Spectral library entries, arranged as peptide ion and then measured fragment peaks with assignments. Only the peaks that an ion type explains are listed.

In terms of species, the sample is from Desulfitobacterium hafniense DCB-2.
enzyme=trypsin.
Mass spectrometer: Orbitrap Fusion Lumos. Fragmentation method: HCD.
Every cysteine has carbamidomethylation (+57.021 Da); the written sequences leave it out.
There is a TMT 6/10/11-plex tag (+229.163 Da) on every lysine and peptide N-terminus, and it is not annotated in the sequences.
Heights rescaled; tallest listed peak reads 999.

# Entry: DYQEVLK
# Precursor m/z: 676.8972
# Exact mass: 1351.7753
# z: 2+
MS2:
136.076/75 imm Y
230.171/687 intact tag
258.110/44 internal QE
292.131/74 internal YQ
345.199/705 b1
357.179/28 internal QEV
376.278/525 y1
421.174/61 internal YQE
480.269/225 a2
489.363/441 y2
508.264/281 b2
520.243/21 internal YQEV
588.432/295 y3
608.328/173 a3
636.323/439 b3
667.894/64 precursor-18^2+
668.387/81 precursor-17^2+
699.465/39 y4-18
717.475/219 y4
737.371/293 a4
747.356/16 b4-18
748.341/20 b4-17
765.366/999 b4
827.524/23 y5-18
828.508/61 y5-17
836.440/153 a5
845.534/134 y5
847.409/16 b5-17
864.435/555 b5
949.525/44 a6
977.520/254 b6
1008.599/254 y6
Est. probability: 99%

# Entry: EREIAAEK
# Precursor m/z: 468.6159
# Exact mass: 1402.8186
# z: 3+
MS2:
102.055/100 imm E
230.171/536 intact tag
258.162/248 b2^2+
314.170/85 b3-17^2+
322.684/280 b3^2+
359.215/128 b1
376.278/612 y1
379.226/67 b4^2+
414.744/121 b5^2+
450.263/114 b6^2+
487.310/119 y2-18
498.290/280 b2-17
505.321/570 y2
514.785/138 b7^2+
523.317/86 y7^2+
576.358/748 y3
627.333/999 b3-17
647.396/630 y4
740.417/406 b4-17
760.480/175 y5
811.455/248 b5-17
828.482/81 b5
871.522/107 a6
882.492/117 b6-17
889.523/95 y6
899.519/92 b6
1000.567/105 a7
1028.563/125 b7
Est. probability: 99%

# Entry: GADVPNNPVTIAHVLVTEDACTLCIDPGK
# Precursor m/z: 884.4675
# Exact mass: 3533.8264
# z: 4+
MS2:
110.072/82 imm H
133.043/132 imm C(cam)
212.103/30 internal PN
215.140/33 internal TI
230.171/127 intact tag
231.098/34 internal TE
246.128/105 internal LC-28
274.122/51 internal LC
326.147/91 internal PNN
346.126/63 internal TED
376.277/192 y1
389.150/76 internal CID
417.163/32 internal TEDA
421.256/29 internal IAHV
433.298/195 y2
473.257/325 b3
530.352/999 y3
572.326/371 b4
645.378/209 y4
758.410/166 b13^2+
758.461/48 y5
783.422/66 b6
807.945/204 b14^2+
864.487/141 b15^2+
864.989/172 b15^2+ M+1
897.465/245 b7
914.022/99 b16^2+
918.494/98 y6
1086.580/88 b19^2+
1093.585/69 b9
1176.629/42 b10-18
1194.627/53 b10
1289.710/39 b11-18
1307.716/39 b11
1378.752/145 b12
Est. probability: 99%